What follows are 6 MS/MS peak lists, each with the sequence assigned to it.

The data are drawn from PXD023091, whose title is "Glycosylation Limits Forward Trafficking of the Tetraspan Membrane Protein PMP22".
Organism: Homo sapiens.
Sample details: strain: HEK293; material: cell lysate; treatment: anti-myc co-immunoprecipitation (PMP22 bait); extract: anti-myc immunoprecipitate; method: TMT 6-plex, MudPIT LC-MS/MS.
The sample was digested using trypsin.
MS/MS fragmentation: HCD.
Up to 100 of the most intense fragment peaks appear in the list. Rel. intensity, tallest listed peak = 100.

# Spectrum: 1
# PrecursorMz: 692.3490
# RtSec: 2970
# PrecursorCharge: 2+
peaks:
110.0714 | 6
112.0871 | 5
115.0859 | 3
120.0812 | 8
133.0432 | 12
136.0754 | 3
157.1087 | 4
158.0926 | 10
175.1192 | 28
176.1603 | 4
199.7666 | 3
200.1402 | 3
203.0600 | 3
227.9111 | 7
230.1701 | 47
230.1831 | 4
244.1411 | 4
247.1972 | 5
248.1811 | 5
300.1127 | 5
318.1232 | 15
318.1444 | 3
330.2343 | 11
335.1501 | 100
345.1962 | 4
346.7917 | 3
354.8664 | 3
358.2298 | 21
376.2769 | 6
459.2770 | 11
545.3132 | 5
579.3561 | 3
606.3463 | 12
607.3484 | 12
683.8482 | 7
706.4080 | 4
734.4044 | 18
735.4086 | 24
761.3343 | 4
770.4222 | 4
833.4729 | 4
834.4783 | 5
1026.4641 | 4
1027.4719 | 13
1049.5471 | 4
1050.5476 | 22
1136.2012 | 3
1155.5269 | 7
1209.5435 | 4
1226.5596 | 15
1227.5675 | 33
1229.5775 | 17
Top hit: (tmt)-QTFQVTDC(cam)R (prob. 99%)
Precursor error: +1.4 ppm
Peaks accounted for:
m/z 175.1192: y(1) +R
m/z 335.1501: y(2) +C(cam)
m/z 1026.4641: y(8)
m/z 358.2298: b(1) +(tmt)-Q
m/z 459.2770: b(2) +T
m/z 606.3463: b(3) +F
m/z 734.4044: b(4) +Q
m/z 833.4729: b(5) +V
m/z 1049.5471: b(7) +TD
m/z 157.1087: y(1)-H2O
m/z 158.0926: y(1)-NH3
m/z 318.1232: y(2)-NH3
m/z 330.2343: a(1)
m/z 706.4080: a(4)
m/z 112.0871: imm. R-NH3
m/z 120.0812: imm. F
m/z 133.0432: imm. C(cam)
m/z 230.1701: cleaved tag

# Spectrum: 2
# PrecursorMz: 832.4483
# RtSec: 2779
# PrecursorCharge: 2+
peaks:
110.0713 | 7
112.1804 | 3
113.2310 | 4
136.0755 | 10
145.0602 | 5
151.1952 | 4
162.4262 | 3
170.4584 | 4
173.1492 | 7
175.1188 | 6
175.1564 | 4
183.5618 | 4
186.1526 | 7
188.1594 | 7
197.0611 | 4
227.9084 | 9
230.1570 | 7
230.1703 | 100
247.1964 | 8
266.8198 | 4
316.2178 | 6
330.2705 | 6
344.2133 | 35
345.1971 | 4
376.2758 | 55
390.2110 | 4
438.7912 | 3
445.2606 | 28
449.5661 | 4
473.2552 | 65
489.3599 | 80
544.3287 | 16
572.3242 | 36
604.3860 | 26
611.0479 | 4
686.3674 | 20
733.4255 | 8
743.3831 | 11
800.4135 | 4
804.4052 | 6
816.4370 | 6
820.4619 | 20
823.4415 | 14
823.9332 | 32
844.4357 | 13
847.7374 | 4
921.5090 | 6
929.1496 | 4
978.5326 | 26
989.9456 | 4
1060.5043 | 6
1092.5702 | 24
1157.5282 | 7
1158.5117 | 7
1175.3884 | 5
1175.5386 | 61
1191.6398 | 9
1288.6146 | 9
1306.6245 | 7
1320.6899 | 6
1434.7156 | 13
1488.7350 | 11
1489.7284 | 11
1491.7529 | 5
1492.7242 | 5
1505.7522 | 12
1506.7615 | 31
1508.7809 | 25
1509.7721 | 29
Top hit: (tmt)-NEVNGTSEDIK(tmt) (prob. 99%)
Precursor error: -0.6 ppm
Peaks accounted for:
m/z 376.2758: y(1) +K(tmt)
m/z 489.3599: y(2) +I
m/z 604.3860: y(3) +D
m/z 733.4255: y(4) +E
m/z 820.4619: y(5) +S
m/z 921.5090: y(6) +T
m/z 978.5326: y(7) +G
m/z 1092.5702: y(8) +N
m/z 1191.6398: y(9) +V
m/z 1320.6899: y(10) +E
m/z 344.2133: b(1) +(tmt)-N
m/z 473.2552: b(2) +E
m/z 572.3242: b(3) +V
m/z 686.3674: b(4) +N
m/z 743.3831: b(5) +G
m/z 844.4357: b(6) +T
m/z 1060.5043: b(8) +SE
m/z 1175.5386: b(9) +D
m/z 1288.6146: b(10) +I
m/z 1157.5282: b(9)-H2O
m/z 1158.5117: b(9)-NH3
m/z 316.2178: a(1)
m/z 445.2606: a(2)
m/z 544.3287: a(3)
m/z 816.4370: a(6)
m/z 823.4415: parent-H2O++
m/z 823.9332: parent-NH3++
m/z 230.1703: cleaved tag

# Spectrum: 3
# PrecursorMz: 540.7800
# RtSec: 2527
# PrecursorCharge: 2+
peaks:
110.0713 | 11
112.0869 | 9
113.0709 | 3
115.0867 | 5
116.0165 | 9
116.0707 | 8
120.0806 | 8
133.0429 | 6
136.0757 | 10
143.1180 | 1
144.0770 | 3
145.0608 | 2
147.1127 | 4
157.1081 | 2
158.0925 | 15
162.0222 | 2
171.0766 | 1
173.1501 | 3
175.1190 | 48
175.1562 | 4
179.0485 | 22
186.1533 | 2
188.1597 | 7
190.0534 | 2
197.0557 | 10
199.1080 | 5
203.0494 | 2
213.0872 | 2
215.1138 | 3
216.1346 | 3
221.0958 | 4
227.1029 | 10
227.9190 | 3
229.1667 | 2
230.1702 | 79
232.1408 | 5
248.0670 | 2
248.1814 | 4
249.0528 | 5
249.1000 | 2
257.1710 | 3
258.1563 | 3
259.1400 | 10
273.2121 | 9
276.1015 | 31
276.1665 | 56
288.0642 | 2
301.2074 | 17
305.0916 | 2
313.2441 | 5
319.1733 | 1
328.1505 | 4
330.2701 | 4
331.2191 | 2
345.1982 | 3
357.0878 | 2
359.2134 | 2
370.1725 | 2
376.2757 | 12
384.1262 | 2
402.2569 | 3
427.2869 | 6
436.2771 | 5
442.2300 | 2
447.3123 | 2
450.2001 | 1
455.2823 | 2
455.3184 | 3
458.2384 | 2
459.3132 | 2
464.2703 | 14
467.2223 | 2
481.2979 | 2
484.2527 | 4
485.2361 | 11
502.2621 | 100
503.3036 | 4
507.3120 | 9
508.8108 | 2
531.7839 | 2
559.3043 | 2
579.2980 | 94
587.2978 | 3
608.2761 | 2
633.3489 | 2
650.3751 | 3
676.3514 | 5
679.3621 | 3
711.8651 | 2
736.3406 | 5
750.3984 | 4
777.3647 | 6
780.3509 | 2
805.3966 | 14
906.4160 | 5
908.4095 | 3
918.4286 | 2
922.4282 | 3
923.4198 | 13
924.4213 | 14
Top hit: (tmt)-AYDPETR (prob. 99%)
Precursor error: +0.4 ppm
Peaks accounted for:
m/z 175.1190: y(1) +R
m/z 276.1665: y(2) +T
m/z 502.2621: y(4) +PE
m/z 780.3509: y(6) +YD
m/z 301.2074: b(1) +(tmt)-A
m/z 464.2703: b(2) +Y
m/z 579.2980: b(3) +D
m/z 676.3514: b(4) +P
m/z 805.3966: b(5) +E
m/z 157.1081: y(1)-H2O
m/z 158.0925: y(1)-NH3
m/z 258.1563: y(2)-H2O
m/z 259.1400: y(2)-NH3
m/z 484.2527: y(4)-H2O
m/z 485.2361: y(4)-NH3
m/z 273.2121: a(1)
m/z 436.2771: a(2)
m/z 199.1080: int PE-CO
m/z 213.0872: int DP
m/z 227.1029: int PE
m/z 328.1505: int PET
m/z 112.0869: imm. R-NH3
m/z 136.0757: imm. Y
m/z 230.1702: cleaved tag

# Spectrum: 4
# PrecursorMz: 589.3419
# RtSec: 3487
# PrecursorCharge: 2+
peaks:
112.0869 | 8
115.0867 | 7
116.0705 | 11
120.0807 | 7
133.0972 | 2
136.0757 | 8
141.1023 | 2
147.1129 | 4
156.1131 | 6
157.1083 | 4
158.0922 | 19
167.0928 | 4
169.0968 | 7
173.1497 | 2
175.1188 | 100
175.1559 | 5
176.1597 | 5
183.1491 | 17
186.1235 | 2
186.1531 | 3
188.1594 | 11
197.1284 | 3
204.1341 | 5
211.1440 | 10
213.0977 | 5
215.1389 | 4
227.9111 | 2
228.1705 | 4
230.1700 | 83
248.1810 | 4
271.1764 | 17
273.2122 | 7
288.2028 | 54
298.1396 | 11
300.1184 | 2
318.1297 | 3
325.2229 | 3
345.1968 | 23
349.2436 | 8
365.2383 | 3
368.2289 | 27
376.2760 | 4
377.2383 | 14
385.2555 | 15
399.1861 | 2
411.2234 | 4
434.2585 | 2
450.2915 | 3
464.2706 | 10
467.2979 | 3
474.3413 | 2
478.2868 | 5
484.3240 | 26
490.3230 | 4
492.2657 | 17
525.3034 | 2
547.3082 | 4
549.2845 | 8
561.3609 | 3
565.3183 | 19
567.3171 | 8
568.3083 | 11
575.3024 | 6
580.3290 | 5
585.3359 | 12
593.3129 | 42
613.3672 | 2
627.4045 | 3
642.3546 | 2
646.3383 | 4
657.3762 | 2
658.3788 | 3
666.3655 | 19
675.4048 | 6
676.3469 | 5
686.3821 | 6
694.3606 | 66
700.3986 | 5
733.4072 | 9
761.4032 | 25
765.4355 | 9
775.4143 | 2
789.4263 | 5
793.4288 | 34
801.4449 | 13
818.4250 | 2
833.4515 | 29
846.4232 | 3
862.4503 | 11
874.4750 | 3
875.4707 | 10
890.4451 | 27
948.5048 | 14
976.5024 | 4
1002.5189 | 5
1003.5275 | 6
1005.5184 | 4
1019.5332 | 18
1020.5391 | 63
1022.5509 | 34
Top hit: (tmt)-FTSEVPIR (prob. 99%)
Precursor error: -1.1 ppm
Peaks accounted for:
m/z 175.1188: y(1) +R
m/z 288.2028: y(2) +I
m/z 385.2555: y(3) +P
m/z 484.3240: y(4) +V
m/z 613.3672: y(5) +E
m/z 700.3986: y(6) +S
m/z 801.4449: y(7) +T
m/z 377.2383: b(1) +(tmt)-F
m/z 478.2868: b(2) +T
m/z 565.3183: b(3) +S
m/z 694.3606: b(4) +E
m/z 793.4288: b(5) +V
m/z 157.1083: y(1)-H2O
m/z 158.0922: y(1)-NH3
m/z 271.1764: y(2)-NH3
m/z 368.2289: y(3)-NH3
m/z 467.2979: y(4)-NH3
m/z 547.3082: b(3)-H2O
m/z 676.3469: b(4)-H2O
m/z 775.4143: b(5)-H2O
m/z 349.2436: a(1)
m/z 450.2915: a(2)
m/z 666.3655: a(4)
m/z 765.4355: a(5)
m/z 300.1184: int TSE-H2O
m/z 318.1297: int TSE
m/z 112.0869: imm. R-NH3
m/z 120.0807: imm. F
m/z 230.1700: cleaved tag

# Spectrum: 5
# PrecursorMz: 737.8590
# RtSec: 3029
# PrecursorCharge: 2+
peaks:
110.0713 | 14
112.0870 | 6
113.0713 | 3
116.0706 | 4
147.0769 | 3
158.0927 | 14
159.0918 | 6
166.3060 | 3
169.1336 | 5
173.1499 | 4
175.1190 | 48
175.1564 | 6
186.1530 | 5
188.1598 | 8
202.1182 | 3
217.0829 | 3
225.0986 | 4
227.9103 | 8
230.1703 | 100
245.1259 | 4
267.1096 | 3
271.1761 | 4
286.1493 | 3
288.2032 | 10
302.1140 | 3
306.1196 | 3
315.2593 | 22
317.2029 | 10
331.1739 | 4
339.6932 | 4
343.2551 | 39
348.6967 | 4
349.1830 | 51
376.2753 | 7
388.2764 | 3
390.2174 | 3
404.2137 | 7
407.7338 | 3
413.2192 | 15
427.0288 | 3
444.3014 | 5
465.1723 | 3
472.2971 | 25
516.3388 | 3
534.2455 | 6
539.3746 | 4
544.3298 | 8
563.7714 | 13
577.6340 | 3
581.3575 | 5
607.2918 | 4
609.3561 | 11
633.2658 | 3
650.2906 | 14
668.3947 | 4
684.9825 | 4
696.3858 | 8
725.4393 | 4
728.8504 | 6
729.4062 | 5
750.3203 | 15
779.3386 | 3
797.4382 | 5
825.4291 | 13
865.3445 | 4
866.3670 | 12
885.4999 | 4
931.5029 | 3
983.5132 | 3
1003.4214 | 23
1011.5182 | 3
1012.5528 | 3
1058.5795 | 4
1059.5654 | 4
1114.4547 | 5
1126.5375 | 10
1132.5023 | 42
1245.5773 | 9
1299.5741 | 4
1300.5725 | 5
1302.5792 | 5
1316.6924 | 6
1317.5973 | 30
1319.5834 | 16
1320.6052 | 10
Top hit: (tmt)-LEHSEWDSSR (prob. 99%)
Precursor error: -1.1 ppm
Peaks accounted for:
m/z 175.1190: y(1) +R
m/z 349.1830: y(3) +SS
m/z 650.2906: y(5) +WD
m/z 779.3386: y(6) +E
m/z 866.3670: y(7) +S
m/z 1003.4214: y(8) +H
m/z 343.2551: b(1) +(tmt)-L
m/z 472.2971: b(2) +E
m/z 609.3561: b(3) +H
m/z 696.3858: b(4) +S
m/z 825.4291: b(5) +E
m/z 413.2192: b(5)++
m/z 1011.5182: b(6) +W
m/z 1126.5375: b(7) +D
m/z 563.7714: b(7)++
m/z 607.2918: b(8)++ +S
m/z 158.0927: y(1)-NH3
m/z 245.1259: y(2)-NH3
m/z 331.1739: y(3)-H2O
m/z 633.2658: y(5)-NH3
m/z 1114.4547: y(9)-H2O
m/z 404.2137: b(5)-H2O++
m/z 315.2593: a(1)
m/z 444.3014: a(2)
m/z 581.3575: a(3)
m/z 668.3947: a(4)
m/z 797.4382: a(5)
m/z 983.5132: a(6)
m/z 728.8504: parent-H2O++
m/z 217.0829: int SE
m/z 225.0986: int HS
m/z 267.1096: int EH
m/z 302.1140: int WD
m/z 110.0713: imm. H
m/z 112.0870: imm. R-NH3
m/z 159.0918: imm. W
m/z 230.1703: cleaved tag

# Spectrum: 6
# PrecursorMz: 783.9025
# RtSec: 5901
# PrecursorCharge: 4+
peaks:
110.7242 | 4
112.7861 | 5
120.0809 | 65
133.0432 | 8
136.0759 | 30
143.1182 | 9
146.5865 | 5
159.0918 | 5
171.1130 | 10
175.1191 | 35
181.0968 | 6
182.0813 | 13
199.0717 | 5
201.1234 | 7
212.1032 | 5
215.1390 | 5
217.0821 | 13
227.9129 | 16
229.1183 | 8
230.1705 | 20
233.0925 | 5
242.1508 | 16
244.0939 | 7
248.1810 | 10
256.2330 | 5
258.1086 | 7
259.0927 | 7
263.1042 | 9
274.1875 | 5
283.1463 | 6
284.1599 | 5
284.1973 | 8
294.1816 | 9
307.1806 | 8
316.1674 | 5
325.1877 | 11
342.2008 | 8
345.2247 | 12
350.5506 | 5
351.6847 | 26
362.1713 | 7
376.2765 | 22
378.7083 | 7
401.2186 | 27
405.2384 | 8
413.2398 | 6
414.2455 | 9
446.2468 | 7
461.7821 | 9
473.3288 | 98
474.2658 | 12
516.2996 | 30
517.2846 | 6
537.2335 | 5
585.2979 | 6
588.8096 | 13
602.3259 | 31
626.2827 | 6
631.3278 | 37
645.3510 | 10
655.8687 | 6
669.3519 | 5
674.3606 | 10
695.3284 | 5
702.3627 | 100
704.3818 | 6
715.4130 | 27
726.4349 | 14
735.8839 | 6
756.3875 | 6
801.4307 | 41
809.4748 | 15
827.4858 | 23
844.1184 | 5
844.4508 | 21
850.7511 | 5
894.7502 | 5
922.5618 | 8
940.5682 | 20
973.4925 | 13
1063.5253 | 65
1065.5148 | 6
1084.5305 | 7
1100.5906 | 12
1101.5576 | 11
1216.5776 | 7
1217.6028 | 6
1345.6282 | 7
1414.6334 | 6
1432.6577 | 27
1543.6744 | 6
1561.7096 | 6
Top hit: (tmt)-SEANAVFDILAVLQSEDQEEIQEAVR (prob. 99%)
Precursor error: -0.5 ppm
Peaks accounted for:
m/z 175.1191: y(1) +R
m/z 274.1875: y(2) +V
m/z 345.2247: y(3) +A
m/z 474.2658: y(4) +E
m/z 602.3259: y(5) +Q
m/z 715.4130: y(6) +I
m/z 844.4508: y(7) +E
m/z 973.4925: y(8) +E
m/z 1101.5576: y(9) +Q
m/z 1216.5776: y(10) +D
m/z 1345.6282: y(11) +E
m/z 1432.6577: y(12) +S
m/z 446.2468: b(2) +(tmt)-SE
m/z 517.2846: b(3) +A
m/z 631.3278: b(4) +N
m/z 702.3627: b(5) +A
m/z 801.4307: b(6) +V
m/z 1063.5253: b(8) +FD
m/z 585.2979: y(5)-NH3
m/z 1084.5305: y(9)-NH3
m/z 1414.6334: y(12)-H2O
m/z 1543.6744: y(13)-NH3
m/z 143.1182: int AV-CO
m/z 171.1130: int AV
m/z 199.0717: int SE-H2O
m/z 201.1234: int DI-CO
m/z 217.0821: int SE
m/z 229.1183: int DI
m/z 242.1508: int LQ
m/z 244.0939: int DQ
m/z 258.1086: int QE
m/z 259.0927: int EE
m/z 263.1042: int FD
m/z 284.1973: int LAV
m/z 342.2008: int DIL
m/z 362.1713: int VFD
m/z 413.2398: int DILA
m/z 120.0809: imm. F
m/z 230.1705: cleaved tag